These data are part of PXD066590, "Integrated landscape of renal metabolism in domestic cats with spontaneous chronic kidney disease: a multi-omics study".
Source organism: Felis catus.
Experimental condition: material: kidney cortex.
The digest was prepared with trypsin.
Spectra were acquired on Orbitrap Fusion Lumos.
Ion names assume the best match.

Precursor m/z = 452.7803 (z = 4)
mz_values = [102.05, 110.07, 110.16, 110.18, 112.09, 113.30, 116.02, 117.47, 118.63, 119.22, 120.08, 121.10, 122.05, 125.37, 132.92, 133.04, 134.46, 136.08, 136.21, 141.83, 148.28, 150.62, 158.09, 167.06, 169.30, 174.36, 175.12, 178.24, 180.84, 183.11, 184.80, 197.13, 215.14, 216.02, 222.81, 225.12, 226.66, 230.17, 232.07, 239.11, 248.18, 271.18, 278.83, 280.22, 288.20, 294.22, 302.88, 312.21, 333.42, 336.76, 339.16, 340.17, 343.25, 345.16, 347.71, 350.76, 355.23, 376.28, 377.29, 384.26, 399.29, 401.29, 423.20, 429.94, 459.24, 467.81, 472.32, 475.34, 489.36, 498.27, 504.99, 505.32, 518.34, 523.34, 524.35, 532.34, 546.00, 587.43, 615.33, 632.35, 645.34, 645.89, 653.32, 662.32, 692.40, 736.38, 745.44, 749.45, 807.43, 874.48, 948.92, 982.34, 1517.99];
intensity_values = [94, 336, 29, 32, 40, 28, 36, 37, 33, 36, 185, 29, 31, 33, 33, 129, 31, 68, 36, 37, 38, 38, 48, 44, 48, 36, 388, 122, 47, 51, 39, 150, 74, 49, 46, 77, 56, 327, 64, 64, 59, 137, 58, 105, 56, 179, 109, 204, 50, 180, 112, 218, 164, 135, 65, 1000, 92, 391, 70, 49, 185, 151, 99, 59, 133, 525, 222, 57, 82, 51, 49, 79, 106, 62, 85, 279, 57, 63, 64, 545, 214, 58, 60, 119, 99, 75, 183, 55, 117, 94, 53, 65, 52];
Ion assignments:
175.12	y1
288.20	y2
401.29	y3
472.32	y4
632.35	y5
745.44	y6
874.48	y7
587.43	b1
294.22	b1^2
350.76	b2^2
399.29	b3^2
467.81	b4^2
312.21	b4^3
532.34	b5^2
355.23	b5^3
158.09	y1-NH3
271.18	y2-NH3
384.26	y3-NH3
615.33	y5-NH3
232.07	C[+57.0215]A internal
345.16	LC[+57.0215]A internal
102.05	imm. E
110.07	imm. H
112.09	imm. R-NH3
133.04	imm. C(cam)
230.17	cleaved tag
Best hit: [+229.1629]-K[+229.1629]LPHELC[+57.0215]ALIR
Conf.: near certain
Mods: a TMT 6/10/11-plex tag on the N-terminus, a TMT 6/10/11-plex tag on K1 and carbamidomethylation on C7 | Elemental formula: C76[13C]8H144N20[15N]2O19S | Mass error: +0.7 ppm | Share of listed intensity explained: 52% | Bonds covered: 10 of 10 | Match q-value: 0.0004 | Order taken from the database: none